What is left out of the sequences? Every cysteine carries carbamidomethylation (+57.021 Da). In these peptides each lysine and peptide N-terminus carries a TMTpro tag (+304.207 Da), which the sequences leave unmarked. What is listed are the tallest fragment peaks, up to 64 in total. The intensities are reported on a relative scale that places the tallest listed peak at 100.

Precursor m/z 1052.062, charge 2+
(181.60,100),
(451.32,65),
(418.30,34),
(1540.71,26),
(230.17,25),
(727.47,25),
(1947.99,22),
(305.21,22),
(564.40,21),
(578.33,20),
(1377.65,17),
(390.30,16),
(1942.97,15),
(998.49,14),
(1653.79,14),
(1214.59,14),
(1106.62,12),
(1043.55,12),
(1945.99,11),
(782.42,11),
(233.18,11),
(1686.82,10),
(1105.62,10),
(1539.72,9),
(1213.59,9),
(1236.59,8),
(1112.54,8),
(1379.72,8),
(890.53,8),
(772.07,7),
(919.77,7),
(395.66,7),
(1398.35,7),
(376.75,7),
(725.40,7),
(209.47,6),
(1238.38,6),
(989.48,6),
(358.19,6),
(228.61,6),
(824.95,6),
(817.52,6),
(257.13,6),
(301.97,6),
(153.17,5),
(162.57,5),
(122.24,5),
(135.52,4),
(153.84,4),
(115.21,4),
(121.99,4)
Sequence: LCFGSEGGTYYIK, probability 99%
Molecular formula: C84[13C]14H149N17[15N]4O27S | Calculated monoisotopic mass: 2102.1004 Da | Intensity explained: 43% | Bond coverage: 10 of 12 | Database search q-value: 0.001 | Protein match: RNA-binding protein Ro60 (RO60, O08848) | Precursor neutral mass: 2102.109 Da | Order not shown by the fragments: S5-E6
Peak identities:
(181.60,100) "?",
(451.32,65) "y1",
(418.30,34) "b1",
(1540.71,26) "?",
(230.17,25) "?",
(727.47,25) "y3",
(1947.99,22) "?",
(305.21,22) "tag ion",
(564.40,21) "y2",
(578.33,20) "b2",
(1377.65,17) "?",
(390.30,16) "a1",
(1942.97,15) "?",
(998.49,14) "b6",
(1653.79,14) "?",
(1214.59,14) "?",
(1106.62,12) "y7 isotope",
(1043.55,12) "precursor-NH3++",
(1945.99,11) "?",
(782.42,11) "b4",
(233.18,11) "?",
(1686.82,10) "?",
(1105.62,10) "y7",
(1539.72,9) "b11",
(1213.59,9) "b9",
(1236.59,8) "?",
(1112.54,8) "b8",
(1379.72,8) "?",
(890.53,8) "y4",
(772.07,7) "?",
(919.77,7) "?",
(395.66,7) "?",
(1398.35,7) "?",
(376.75,7) "?",
(725.40,7) "b3",
(209.47,6) "?",
(1238.38,6) "?",
(989.48,6) "?",
(358.19,6) "?",
(228.61,6) "?",
(824.95,6) "?",
(817.52,6) "?",
(257.13,6) "?",
(301.97,6) "?",
(153.17,5) "?",
(162.57,5) "?",
(122.24,5) "?",
(135.52,4) "?",
(153.84,4) "?",
(115.21,4) "?",
(121.99,4) "?"

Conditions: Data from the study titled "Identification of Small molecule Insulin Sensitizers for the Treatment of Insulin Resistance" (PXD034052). The sample was sourced from Mus musculus. Cleavage enzyme: trypsin. The measurements used Orbitrap Eclipse as the mass spectrometer and HCD for fragmentation.